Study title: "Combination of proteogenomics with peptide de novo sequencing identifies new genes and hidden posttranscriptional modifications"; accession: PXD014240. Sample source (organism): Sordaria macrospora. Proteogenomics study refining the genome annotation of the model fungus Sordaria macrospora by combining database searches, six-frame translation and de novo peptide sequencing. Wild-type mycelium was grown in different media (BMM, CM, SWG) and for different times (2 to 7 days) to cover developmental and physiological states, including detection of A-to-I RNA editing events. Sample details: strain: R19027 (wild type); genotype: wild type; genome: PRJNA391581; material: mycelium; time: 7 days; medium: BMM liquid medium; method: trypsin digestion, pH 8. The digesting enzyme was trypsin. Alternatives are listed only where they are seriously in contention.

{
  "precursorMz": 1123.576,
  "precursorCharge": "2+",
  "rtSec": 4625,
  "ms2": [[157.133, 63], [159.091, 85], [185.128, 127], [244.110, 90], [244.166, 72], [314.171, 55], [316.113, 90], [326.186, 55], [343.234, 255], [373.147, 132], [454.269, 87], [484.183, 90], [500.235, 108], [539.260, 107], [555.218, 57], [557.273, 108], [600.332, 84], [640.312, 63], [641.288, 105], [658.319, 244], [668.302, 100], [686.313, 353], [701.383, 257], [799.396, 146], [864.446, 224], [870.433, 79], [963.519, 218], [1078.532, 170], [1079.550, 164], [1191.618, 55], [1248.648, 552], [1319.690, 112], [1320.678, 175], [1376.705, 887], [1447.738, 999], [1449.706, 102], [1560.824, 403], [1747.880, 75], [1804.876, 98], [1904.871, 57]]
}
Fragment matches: 343.234 is y3, 600.332 is y5, 701.383 is y6, 864.446 is y7, 963.519 is y8, 1078.532 is y9, 1191.618 is y10, 1248.648 is y11, 1319.690 is y12, 1376.705 is y13, 1447.738 is y14, 1560.824 is y15, 185.128 is b2, 314.171 is b3, 500.235 is b5, 686.313 is b6, 799.396 is b7, 870.433 is b8, 454.269 is y4-H2O, 1079.550 is y20-NH3++, 668.302 is b6-H2O, 157.133 is a2, 658.319 is a6, 244.110 is internal-GW, 316.113 is internal-EEG, 373.147 is internal-EGW, 159.091 is immonium W
Putative IDs:
1. ALEEGWIAGAGIDVYTQEPVK: 99%
Modifications: none | Elemental formula: C102H156N24O33 | Theoretical neutral mass: 2245.1267 Da | Matched intensity: 84% | Source protein: D-3-phosphoglycerate dehydrogenase (SMACR_03452, A0A8S8ZXM4) | Residues: 301-321 | Organism: Sordaria macrospora | Measured neutral mass: 2245.137 Da | Order not shown by the fragments: A1-L2, E4-G5, Q17-E18, P19-K21